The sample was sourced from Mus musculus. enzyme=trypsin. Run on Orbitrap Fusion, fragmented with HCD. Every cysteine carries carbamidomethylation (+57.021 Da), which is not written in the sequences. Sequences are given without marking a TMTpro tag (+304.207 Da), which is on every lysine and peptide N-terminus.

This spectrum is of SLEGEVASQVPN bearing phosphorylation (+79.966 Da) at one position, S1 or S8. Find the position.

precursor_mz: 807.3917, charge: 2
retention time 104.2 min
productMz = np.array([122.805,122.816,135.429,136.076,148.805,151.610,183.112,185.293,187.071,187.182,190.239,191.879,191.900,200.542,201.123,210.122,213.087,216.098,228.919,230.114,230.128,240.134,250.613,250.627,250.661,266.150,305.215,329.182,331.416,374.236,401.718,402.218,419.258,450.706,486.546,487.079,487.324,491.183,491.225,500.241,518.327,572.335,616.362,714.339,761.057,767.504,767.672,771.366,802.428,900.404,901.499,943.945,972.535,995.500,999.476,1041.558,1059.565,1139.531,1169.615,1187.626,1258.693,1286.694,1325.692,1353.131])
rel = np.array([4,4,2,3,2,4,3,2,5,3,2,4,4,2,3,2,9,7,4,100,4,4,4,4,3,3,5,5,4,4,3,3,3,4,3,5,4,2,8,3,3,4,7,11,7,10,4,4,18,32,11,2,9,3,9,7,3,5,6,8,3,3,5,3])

The modification resides on S1; written in full, S[Phospho]LEGEVASQVPN. Compatible with b3 at 714.339, b5 at 900.404 and b6 at 999.476: S1. Not compatible: S8.

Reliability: confident, 99%
Fragment matches: 230.114 y2; 329.182 y3; 714.339 b3; 771.366 b4; 900.404 b5; 999.476 b6; 213.087 y2-NH3; 487.324 b2-H3PO4; 616.362 b3-H3PO4; 802.428 b5-H3PO4; 901.499 b6-H3PO4; 972.535 b7-H3PO4; 1059.565 b8-H3PO4; 1139.531 b8-H2O; 1187.626 b9-H3PO4; 1286.694 b10-H3PO4; 187.071 internal-EG; 216.098 internal-SQ; 305.215 whole tag